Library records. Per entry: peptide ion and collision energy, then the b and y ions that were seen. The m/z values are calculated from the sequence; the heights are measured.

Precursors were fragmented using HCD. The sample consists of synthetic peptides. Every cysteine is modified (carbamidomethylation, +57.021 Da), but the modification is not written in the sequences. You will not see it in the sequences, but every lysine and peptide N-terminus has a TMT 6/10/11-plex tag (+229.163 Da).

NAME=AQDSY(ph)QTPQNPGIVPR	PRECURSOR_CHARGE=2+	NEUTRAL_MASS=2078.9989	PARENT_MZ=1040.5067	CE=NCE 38
1. moz:175.12 | abundance:21 | assignment:y1
2. moz:272.17 | abundance:84 | assignment:y2
3. moz:301.21 | abundance:60 | assignment:b1
4. moz:371.24 | abundance:26 | assignment:y3
5. moz:429.27 | abundance:37 | assignment:b2
6. moz:484.32 | abundance:6 | assignment:y4
7. moz:541.35 | abundance:7 | assignment:y5
8. moz:544.29 | abundance:100 | assignment:b3
9. moz:631.32 | abundance:20 | assignment:b4
10. moz:638.40 | abundance:66 | assignment:y6
11. moz:752.44 | abundance:16 | assignment:y7
12. moz:874.35 | abundance:7 | assignment:b5
13. moz:880.50 | abundance:3 | assignment:y8
14. moz:977.55 | abundance:52 | assignment:y9
15. moz:1002.41 | abundance:18 | assignment:b6
16. moz:1078.60 | abundance:12 | assignment:y10
17. moz:1103.46 | abundance:15 | assignment:b7
18. moz:1206.66 | abundance:5 | assignment:y11
19. moz:1328.57 | abundance:4 | assignment:b9
20. moz:1442.62 | abundance:7 | assignment:b10
21. moz:1536.72 | abundance:10 | assignment:y13
22. moz:1651.75 | abundance:3 | assignment:y14
23. moz:1709.77 | abundance:1 | assignment:b13
24. moz:1905.89 | abundance:3 | assignment:b15

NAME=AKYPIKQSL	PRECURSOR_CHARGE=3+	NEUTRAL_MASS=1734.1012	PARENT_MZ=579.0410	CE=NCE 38
1. moz:132.10 | abundance:7 | assignment:y1
2. moz:219.13 | abundance:5 | assignment:y2
3. moz:301.21 | abundance:20 | assignment:b1
4. moz:329.74 | abundance:46 | assignment:b2++
5. moz:347.19 | abundance:2 | assignment:y3
6. moz:411.27 | abundance:100 | assignment:b3++
7. moz:457.80 | abundance:7 | assignment:y6++
8. moz:459.79 | abundance:12 | assignment:b4++
9. moz:516.34 | abundance:41 | assignment:b5++
10. moz:658.47 | abundance:15 | assignment:b2
11. moz:694.97 | abundance:10 | assignment:b6++
12. moz:704.45 | abundance:41 | assignment:y4
13. moz:717.96 | abundance:22 | assignment:y8++
14. moz:758.99 | abundance:2 | assignment:b7++
15. moz:817.53 | abundance:12 | assignment:y5
16. moz:821.53 | abundance:15 | assignment:b3
17. moz:914.59 | abundance:61 | assignment:y6
18. moz:1031.67 | abundance:7 | assignment:b5
19. moz:1077.65 | abundance:15 | assignment:y7

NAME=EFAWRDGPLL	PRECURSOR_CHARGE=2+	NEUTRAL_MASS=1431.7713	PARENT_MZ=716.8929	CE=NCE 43
1. moz:132.10 | abundance:5 | assignment:y1
2. moz:245.19 | abundance:8 | assignment:y2
3. moz:342.24 | abundance:10 | assignment:y3
4. moz:359.21 | abundance:61 | assignment:b1
5. moz:460.25 | abundance:10 | assignment:b5++
6. moz:506.28 | abundance:47 | assignment:b2
7. moz:517.77 | abundance:30 | assignment:b6++
8. moz:546.28 | abundance:3 | assignment:b7++
9. moz:577.32 | abundance:100 | assignment:b3
10. moz:594.80 | abundance:5 | assignment:b8++
11. moz:670.39 | abundance:8 | assignment:y6
12. moz:763.40 | abundance:30 | assignment:b4
13. moz:856.47 | abundance:6 | assignment:y7
14. moz:919.50 | abundance:3 | assignment:b5
15. moz:927.50 | abundance:10 | assignment:y8
16. moz:1091.55 | abundance:2 | assignment:b7

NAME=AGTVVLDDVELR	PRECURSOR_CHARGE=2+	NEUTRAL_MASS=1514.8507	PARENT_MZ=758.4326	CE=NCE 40
1. moz:175.12 | abundance:84 | assignment:y1
2. moz:288.20 | abundance:100 | assignment:y2
3. moz:301.21 | abundance:29 | assignment:b1
4. moz:358.23 | abundance:18 | assignment:b2
5. moz:417.25 | abundance:8 | assignment:y3
6. moz:459.28 | abundance:52 | assignment:b3
7. moz:516.31 | abundance:81 | assignment:y4
8. moz:558.34 | abundance:75 | assignment:b4
9. moz:631.34 | abundance:56 | assignment:y5
10. moz:657.41 | abundance:63 | assignment:b5
11. moz:746.37 | abundance:7 | assignment:y6
12. moz:770.50 | abundance:11 | assignment:b6
13. moz:859.45 | abundance:7 | assignment:y7
14. moz:885.52 | abundance:18 | assignment:b7
15. moz:958.52 | abundance:7 | assignment:y8
16. moz:1000.55 | abundance:46 | assignment:b8
17. moz:1057.59 | abundance:4 | assignment:y9
18. moz:1099.62 | abundance:5 | assignment:b9
19. moz:1158.64 | abundance:3 | assignment:y10
20. moz:1215.66 | abundance:8 | assignment:y11
21. moz:1228.66 | abundance:4 | assignment:b10

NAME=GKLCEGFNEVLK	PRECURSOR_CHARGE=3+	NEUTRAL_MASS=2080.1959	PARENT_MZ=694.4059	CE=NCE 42
1. moz:287.19 | abundance:8 | assignment:b1
2. moz:322.73 | abundance:15 | assignment:b2++
3. moz:376.28 | abundance:100 | assignment:y1
4. moz:379.27 | abundance:10 | assignment:b3++
5. moz:459.29 | abundance:19 | assignment:b4++
6. moz:489.36 | abundance:86 | assignment:y2
7. moz:523.81 | abundance:44 | assignment:b5++
8. moz:552.32 | abundance:52 | assignment:b6++
9. moz:588.43 | abundance:39 | assignment:y3
10. moz:625.85 | abundance:23 | assignment:b7++
11. moz:644.45 | abundance:12 | assignment:b2
12. moz:682.87 | abundance:71 | assignment:b8++
13. moz:717.47 | abundance:16 | assignment:y4
14. moz:747.39 | abundance:55 | assignment:b9++
15. moz:757.53 | abundance:7 | assignment:b3
16. moz:796.93 | abundance:10 | assignment:b10++
17. moz:831.51 | abundance:12 | assignment:y5
18. moz:853.47 | abundance:2 | assignment:b11++
19. moz:917.56 | abundance:4 | assignment:b4
20. moz:978.58 | abundance:4 | assignment:y6
21. moz:1035.60 | abundance:7 | assignment:y7
22. moz:1046.61 | abundance:5 | assignment:b5
23. moz:1103.63 | abundance:6 | assignment:b6
24. moz:1164.65 | abundance:4 | assignment:y8
25. moz:1250.70 | abundance:4 | assignment:b7
26. moz:1324.68 | abundance:3 | assignment:y9
27. moz:1364.74 | abundance:4 | assignment:b8
28. moz:1437.76 | abundance:2 | assignment:y10
29. moz:1493.78 | abundance:6 | assignment:b9
30. moz:1592.85 | abundance:2 | assignment:b10

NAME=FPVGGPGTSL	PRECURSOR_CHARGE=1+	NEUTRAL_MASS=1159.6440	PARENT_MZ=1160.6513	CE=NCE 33
1. moz:219.13 | abundance:1 | assignment:y2
2. moz:320.18 | abundance:2 | assignment:y3
3. moz:377.24 | abundance:100 | assignment:b1
4. moz:474.26 | abundance:29 | assignment:y5
5. moz:531.28 | abundance:11 | assignment:y6
6. moz:573.36 | abundance:46 | assignment:b3
7. moz:588.30 | abundance:12 | assignment:y7
8. moz:630.38 | abundance:31 | assignment:b4
9. moz:687.40 | abundance:37 | assignment:b5
10. moz:784.42 | abundance:49 | assignment:y9
11. moz:841.48 | abundance:7 | assignment:b7
12. moz:942.52 | abundance:9 | assignment:b8
13. moz:1029.56 | abundance:6 | assignment:b9

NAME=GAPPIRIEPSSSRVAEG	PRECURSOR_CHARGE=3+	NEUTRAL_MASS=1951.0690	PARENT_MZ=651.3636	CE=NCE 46
1. moz:205.08 | abundance:2 | assignment:y2
2. moz:276.12 | abundance:1 | assignment:y3
3. moz:287.19 | abundance:15 | assignment:b1
4. moz:358.23 | abundance:100 | assignment:b2
5. moz:411.26 | abundance:9 | assignment:b6++
6. moz:445.22 | abundance:1 | assignment:y9++
7. moz:455.28 | abundance:12 | assignment:b3
8. moz:467.81 | abundance:2 | assignment:b7++
9. moz:531.29 | abundance:2 | assignment:y5
10. moz:532.33 | abundance:17 | assignment:b8++
11. moz:580.85 | abundance:1 | assignment:b9++
12. moz:618.32 | abundance:3 | assignment:y6
13. moz:624.37 | abundance:5 | assignment:b10++
14. moz:665.42 | abundance:7 | assignment:b5
15. moz:667.89 | abundance:4 | assignment:b11++
16. moz:705.35 | abundance:4 | assignment:y7
17. moz:711.40 | abundance:6 | assignment:b12++
18. moz:749.40 | abundance:1 | assignment:y14++
19. moz:792.38 | abundance:6 | assignment:y8
20. moz:797.93 | abundance:3 | assignment:y15++
21. moz:889.44 | abundance:33 | assignment:y9
22. moz:1018.48 | abundance:5 | assignment:y10
23. moz:1131.56 | abundance:6 | assignment:y11

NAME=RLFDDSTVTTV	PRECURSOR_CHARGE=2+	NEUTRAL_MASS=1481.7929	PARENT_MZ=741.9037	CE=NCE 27
1. moz:118.09 | abundance:2 | assignment:y1
2. moz:219.13 | abundance:35 | assignment:y2
3. moz:320.18 | abundance:17 | assignment:y3
4. moz:386.27 | abundance:2 | assignment:b1
5. moz:419.25 | abundance:2 | assignment:y4
6. moz:438.74 | abundance:56 | assignment:b5++
7. moz:482.26 | abundance:2 | assignment:b6++
8. moz:532.78 | abundance:20 | assignment:b7++
9. moz:582.32 | abundance:65 | assignment:b8++
10. moz:607.33 | abundance:5 | assignment:y6
11. moz:632.84 | abundance:100 | assignment:b9++
12. moz:646.42 | abundance:3 | assignment:b3
13. moz:683.36 | abundance:77 | assignment:b10++
14. moz:722.36 | abundance:3 | assignment:y7
15. moz:761.45 | abundance:15 | assignment:b4
16. moz:876.48 | abundance:18 | assignment:b5
17. moz:963.51 | abundance:2 | assignment:b6
18. moz:1064.56 | abundance:6 | assignment:b7
19. moz:1163.63 | abundance:26 | assignment:b8
20. moz:1264.67 | abundance:15 | assignment:b9
21. moz:1365.72 | abundance:1 | assignment:b10

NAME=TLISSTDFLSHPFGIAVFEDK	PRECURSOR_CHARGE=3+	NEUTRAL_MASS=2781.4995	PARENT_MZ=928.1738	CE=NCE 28
1. moz:331.22 | abundance:13 | assignment:b1
2. moz:376.28 | abundance:47 | assignment:y1
3. moz:491.30 | abundance:12 | assignment:y2
4. moz:557.39 | abundance:14 | assignment:b3
5. moz:620.35 | abundance:20 | assignment:y3
6. moz:676.38 | abundance:52 | assignment:y10++
7. moz:716.39 | abundance:38 | assignment:b11++
8. moz:744.91 | abundance:14 | assignment:y11++
9. moz:767.41 | abundance:40 | assignment:y4
10. moz:838.45 | abundance:20 | assignment:b13++
11. moz:866.48 | abundance:26 | assignment:y5
12. moz:866.96 | abundance:13 | assignment:b14++
13. moz:923.50 | abundance:47 | assignment:b15++
14. moz:937.52 | abundance:51 | assignment:y6
15. moz:947.52 | abundance:37 | assignment:b7
16. moz:959.02 | abundance:31 | assignment:b16++
17. moz:1008.55 | abundance:26 | assignment:b17++
18. moz:1050.60 | abundance:20 | assignment:y7
19. moz:1094.59 | abundance:19 | assignment:b8
20. moz:1107.62 | abundance:18 | assignment:y8
21. moz:1207.68 | abundance:27 | assignment:b9
22. moz:1294.71 | abundance:40 | assignment:b10
23. moz:1351.75 | abundance:100 | assignment:y10
24. moz:1431.77 | abundance:16 | assignment:b11

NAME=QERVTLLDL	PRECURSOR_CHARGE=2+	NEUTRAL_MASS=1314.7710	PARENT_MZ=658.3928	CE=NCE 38
1. moz:132.10 | abundance:4 | assignment:y1
2. moz:247.13 | abundance:11 | assignment:y2
3. moz:358.23 | abundance:7 | assignment:b1
4. moz:360.21 | abundance:2 | assignment:y3
5. moz:371.72 | abundance:2 | assignment:b4++
6. moz:422.25 | abundance:10 | assignment:b5++
7. moz:478.79 | abundance:19 | assignment:b6++
8. moz:487.27 | abundance:5 | assignment:b2
9. moz:535.33 | abundance:26 | assignment:b7++
10. moz:592.85 | abundance:100 | assignment:b8++
11. moz:643.37 | abundance:1 | assignment:b3
12. moz:829.51 | abundance:3 | assignment:y7
13. moz:843.49 | abundance:2 | assignment:b5
14. moz:956.57 | abundance:4 | assignment:b6
15. moz:958.56 | abundance:2 | assignment:y8
16. moz:1069.66 | abundance:2 | assignment:b7
17. moz:1184.68 | abundance:1 | assignment:b8

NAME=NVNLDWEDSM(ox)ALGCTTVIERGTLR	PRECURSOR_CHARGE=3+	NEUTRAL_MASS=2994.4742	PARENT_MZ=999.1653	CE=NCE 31
1. moz:175.12 | abundance:35 | assignment:y1
2. moz:301.69 | abundance:45 | assignment:y5++
3. moz:344.21 | abundance:23 | assignment:b1
4. moz:443.28 | abundance:21 | assignment:b2
5. moz:446.27 | abundance:13 | assignment:y4
6. moz:472.29 | abundance:3 | assignment:y8++
7. moz:522.81 | abundance:8 | assignment:y9++
8. moz:557.32 | abundance:23 | assignment:b3
9. moz:573.34 | abundance:5 | assignment:y10++
10. moz:602.37 | abundance:7 | assignment:y5
11. moz:670.41 | abundance:20 | assignment:b4
12. moz:681.86 | abundance:10 | assignment:y12++
13. moz:738.40 | abundance:6 | assignment:y13++
14. moz:773.92 | abundance:10 | assignment:y14++
15. moz:785.44 | abundance:100 | assignment:b5
16. moz:890.96 | abundance:58 | assignment:y16++
17. moz:948.47 | abundance:15 | assignment:y17++
18. moz:971.51 | abundance:29 | assignment:b6
19. moz:1100.56 | abundance:22 | assignment:b7
20. moz:1106.03 | abundance:53 | assignment:y19++
21. moz:1163.54 | abundance:8 | assignment:y20++
22. moz:1215.58 | abundance:63 | assignment:b8
23. moz:1275.61 | abundance:5 | assignment:b20++
24. moz:1277.11 | abundance:10 | assignment:y22++
25. moz:1302.62 | abundance:14 | assignment:b9
26. moz:1326.64 | abundance:6 | assignment:y23++
27. moz:1362.72 | abundance:6 | assignment:y12

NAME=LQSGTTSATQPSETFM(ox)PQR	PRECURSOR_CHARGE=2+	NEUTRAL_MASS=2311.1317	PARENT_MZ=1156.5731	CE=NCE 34
1. moz:175.12 | abundance:28 | assignment:y1
2. moz:343.25 | abundance:100 | assignment:b1
3. moz:400.23 | abundance:51 | assignment:y3
4. moz:471.31 | abundance:84 | assignment:b2
5. moz:547.27 | abundance:6 | assignment:y4
6. moz:558.34 | abundance:41 | assignment:b3
7. moz:615.37 | abundance:24 | assignment:b4
8. moz:694.33 | abundance:6 | assignment:y5
9. moz:716.41 | abundance:33 | assignment:b5
10. moz:795.38 | abundance:11 | assignment:y6
11. moz:817.46 | abundance:30 | assignment:b6
12. moz:904.49 | abundance:28 | assignment:b7
13. moz:924.42 | abundance:3 | assignment:y7
14. moz:975.53 | abundance:31 | assignment:b8
15. moz:1011.46 | abundance:3 | assignment:y8
16. moz:1076.58 | abundance:34 | assignment:b9
17. moz:1108.51 | abundance:35 | assignment:y9
18. moz:1204.64 | abundance:81 | assignment:b10
19. moz:1236.57 | abundance:8 | assignment:y10
20. moz:1337.62 | abundance:5 | assignment:y11
21. moz:1388.72 | abundance:2 | assignment:b12
22. moz:1408.65 | abundance:4 | assignment:y12
23. moz:1495.68 | abundance:4 | assignment:y13
24. moz:1517.76 | abundance:10 | assignment:b13
25. moz:1596.73 | abundance:3 | assignment:y14
26. moz:1618.81 | abundance:4 | assignment:b14